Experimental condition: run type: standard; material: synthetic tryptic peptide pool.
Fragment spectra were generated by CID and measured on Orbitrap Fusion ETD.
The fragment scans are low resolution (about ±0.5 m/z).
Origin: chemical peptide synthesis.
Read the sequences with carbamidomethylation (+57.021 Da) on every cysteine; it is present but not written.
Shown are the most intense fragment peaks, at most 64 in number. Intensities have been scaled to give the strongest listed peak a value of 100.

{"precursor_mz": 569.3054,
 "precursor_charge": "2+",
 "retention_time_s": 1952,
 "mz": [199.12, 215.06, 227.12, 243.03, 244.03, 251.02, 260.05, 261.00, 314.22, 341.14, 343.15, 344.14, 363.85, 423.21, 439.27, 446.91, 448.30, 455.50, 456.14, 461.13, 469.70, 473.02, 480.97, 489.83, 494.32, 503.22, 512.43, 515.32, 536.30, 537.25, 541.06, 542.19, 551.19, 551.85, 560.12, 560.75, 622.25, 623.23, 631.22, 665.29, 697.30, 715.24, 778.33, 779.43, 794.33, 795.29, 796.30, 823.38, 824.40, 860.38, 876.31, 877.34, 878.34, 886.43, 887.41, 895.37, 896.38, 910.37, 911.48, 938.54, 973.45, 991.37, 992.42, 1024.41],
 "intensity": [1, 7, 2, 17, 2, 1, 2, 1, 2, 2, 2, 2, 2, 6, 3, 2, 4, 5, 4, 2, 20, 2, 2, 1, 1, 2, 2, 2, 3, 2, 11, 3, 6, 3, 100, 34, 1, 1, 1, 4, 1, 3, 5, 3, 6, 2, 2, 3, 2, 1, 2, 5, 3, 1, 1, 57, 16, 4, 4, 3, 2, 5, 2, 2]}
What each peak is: 560.12 parent-H2O++; 895.37 y7; 243.03 b2; 896.38 y7 iso1; 215.06 a2; 423.21 y3; 794.33 y6; 991.37 b8; 877.34 y7-H2O; 665.29 y5; 456.14 b4-NH3; 448.30 y7++; 536.30 y4; 715.24 b6; 1024.41 y8; 344.14 b3; 795.29 y6 iso1; 992.42 b8 iso1
First choice: LETEEIYIK, probability 99%
PTMs: none | Monoisotopic mass: 1136.5965 Da | Error: -0.2 ppm | Explained intensity: 60% | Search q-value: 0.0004 | Cleavage: one end was not made by the enzyme